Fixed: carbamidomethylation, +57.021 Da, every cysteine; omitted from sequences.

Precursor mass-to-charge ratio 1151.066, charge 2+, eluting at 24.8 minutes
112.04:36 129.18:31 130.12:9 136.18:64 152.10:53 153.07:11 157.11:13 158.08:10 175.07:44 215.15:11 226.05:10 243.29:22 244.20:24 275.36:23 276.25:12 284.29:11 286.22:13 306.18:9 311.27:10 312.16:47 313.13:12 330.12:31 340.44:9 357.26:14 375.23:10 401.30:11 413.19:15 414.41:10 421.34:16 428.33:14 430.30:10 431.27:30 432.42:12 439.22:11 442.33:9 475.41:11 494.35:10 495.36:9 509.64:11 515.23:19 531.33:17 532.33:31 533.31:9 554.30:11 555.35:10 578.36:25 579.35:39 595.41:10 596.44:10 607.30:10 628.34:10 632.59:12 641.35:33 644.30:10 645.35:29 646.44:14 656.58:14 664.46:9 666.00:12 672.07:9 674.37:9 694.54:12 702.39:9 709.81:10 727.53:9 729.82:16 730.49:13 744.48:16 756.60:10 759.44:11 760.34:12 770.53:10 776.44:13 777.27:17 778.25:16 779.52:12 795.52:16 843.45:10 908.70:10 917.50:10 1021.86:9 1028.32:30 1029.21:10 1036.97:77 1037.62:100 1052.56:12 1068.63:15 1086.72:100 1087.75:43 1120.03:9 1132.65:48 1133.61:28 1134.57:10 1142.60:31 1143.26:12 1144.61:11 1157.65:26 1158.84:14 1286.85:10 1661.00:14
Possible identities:
#1 LDQAGRPYNEGEQVVIGGNER (prob. 0.99)
Modifications: none
Bonds covered: 11 of 20
Protein: Thymidine kinase (tdk, P0A3L9)
Position in protein: 157-177
Stretches of unproven order: L1-D2, G5-R6, P7-E10, G11-E12, G17-E20
Annotation: y_1 (175.07) | y_5 (532.33) | y_6 (645.35) | y_7 (744.48) | y_8 (843.45) | y_11 (1157.65) | y_11^2+ (579.35) | y_19^2+ (1036.97) | b_3 (357.26) | b_4 (428.33) | b_6 (641.35) | b_10 (1144.61) | b_12^2+ (666.00) | y_1-H2O (157.11) | y_5-NH3 (515.23) | y_6-NH3 (628.34) | imm Y (136.18) | y_5 13C (533.31) | y_6 13C (646.44) | y_11 13C (1158.84)

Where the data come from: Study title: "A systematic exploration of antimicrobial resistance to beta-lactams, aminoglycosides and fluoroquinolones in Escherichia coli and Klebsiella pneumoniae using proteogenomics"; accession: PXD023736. The specimen is from Escherichia coli. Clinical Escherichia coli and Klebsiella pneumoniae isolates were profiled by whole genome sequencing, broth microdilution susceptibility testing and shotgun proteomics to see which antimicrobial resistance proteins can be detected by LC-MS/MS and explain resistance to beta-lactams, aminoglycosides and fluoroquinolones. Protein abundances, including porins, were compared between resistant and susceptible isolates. The sample: material: cell pellet; medium: Mueller-Hinton II broth; time: overnight culture. enzyme=trypsin. MS/MS on Orbitrap Fusion Lumos, fragmentation by HCD. The fragment scans are low resolution (about ±0.5 m/z).